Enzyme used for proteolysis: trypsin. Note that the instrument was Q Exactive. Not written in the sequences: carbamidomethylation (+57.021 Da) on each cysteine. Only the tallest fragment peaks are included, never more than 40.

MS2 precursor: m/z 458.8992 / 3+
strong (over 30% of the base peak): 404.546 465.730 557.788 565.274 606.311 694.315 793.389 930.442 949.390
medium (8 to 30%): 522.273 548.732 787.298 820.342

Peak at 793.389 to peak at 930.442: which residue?
Delta = 137.053; match: histidine (H) (residue mass 137.059).

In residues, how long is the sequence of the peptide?
Number of residues: 11.

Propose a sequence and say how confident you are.
YPALHVEENFR
Conf.: very strong

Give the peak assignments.
y(10)+++ = 404.546 | y(7)++ = 465.730 | y(8)++ = 522.273 | y(9)++ = 557.788 | y(4) = 565.274 | y(10)++ = 606.311 | y(5) = 694.315 | y(6) = 793.389 | y(7) = 930.442